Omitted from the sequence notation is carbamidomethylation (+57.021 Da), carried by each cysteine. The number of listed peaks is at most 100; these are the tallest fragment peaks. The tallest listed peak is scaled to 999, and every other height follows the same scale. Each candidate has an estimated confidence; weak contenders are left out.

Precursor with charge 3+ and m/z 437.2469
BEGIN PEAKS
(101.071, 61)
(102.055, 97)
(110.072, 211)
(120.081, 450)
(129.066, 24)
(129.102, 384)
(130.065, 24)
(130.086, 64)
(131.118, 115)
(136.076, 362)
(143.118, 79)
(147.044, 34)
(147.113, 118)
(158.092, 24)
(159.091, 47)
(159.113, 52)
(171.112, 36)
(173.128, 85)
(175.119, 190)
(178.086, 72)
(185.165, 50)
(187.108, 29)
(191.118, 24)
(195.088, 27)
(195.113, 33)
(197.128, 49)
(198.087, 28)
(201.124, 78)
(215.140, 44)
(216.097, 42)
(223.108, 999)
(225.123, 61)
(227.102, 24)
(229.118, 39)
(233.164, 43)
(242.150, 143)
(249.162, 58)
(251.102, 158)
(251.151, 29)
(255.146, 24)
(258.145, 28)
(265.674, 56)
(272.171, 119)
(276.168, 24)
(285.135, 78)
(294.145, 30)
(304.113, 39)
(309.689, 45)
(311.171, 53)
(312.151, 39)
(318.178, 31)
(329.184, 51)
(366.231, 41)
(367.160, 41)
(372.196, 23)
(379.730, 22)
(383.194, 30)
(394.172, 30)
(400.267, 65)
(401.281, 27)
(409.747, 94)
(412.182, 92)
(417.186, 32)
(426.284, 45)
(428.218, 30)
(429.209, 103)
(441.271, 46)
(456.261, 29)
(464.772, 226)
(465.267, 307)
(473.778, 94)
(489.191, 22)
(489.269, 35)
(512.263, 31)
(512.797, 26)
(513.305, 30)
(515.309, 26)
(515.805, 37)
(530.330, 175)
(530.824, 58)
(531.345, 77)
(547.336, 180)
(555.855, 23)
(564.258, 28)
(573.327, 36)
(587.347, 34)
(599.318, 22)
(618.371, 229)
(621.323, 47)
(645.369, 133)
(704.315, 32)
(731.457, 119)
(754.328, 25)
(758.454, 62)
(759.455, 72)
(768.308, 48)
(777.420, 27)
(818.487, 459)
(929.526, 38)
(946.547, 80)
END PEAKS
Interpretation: SYIQSLAFKPR
Estimated probability: 0.99
Other candidates: none close
PTMs: none; Elemental formula: C61H96N16O16; Calculated mass: 1308.7190 Da; Mass error: -0.1 ppm; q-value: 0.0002; Precursor neutral mass: 1308.719 Da
Labelled peaks: {"a2": 223.108, "y7": 818.487, "immonium F": 120.081, "immonium Y": 136.076, "y8-NH3++": 465.267, "y5": 618.371, "y8-H2O++": 464.772, "y1": 175.119, "y4": 547.336, "b2": 251.102, "internal-IQ": 242.150, "y6": 731.457, "y2": 272.171, "y7++": 409.747, "y8++": 473.778, "internal-SL-CO": 173.128, "y8": 946.547, "internal-SL": 201.124, "y3": 400.267, "immonium Q": 101.071, "internal-IQS-H2O": 311.171, "internal-IQS": 329.184, "y5++": 309.689, "internal-QS": 216.097, "y6++": 366.231, "y8-NH3": 929.526, "internal-QS-H2O": 198.087, "internal-FK": 276.168, "y1-NH3": 158.092, "y2-NH3": 255.146}

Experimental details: The sample analysed here came from Pocillopora acuta. Sample details: material: whole larvae (pool of 10); time: stage 4 settler. Digestion of the proteins employed trypsin. Instrument: Q Exactive HF; fragmentation: HCD.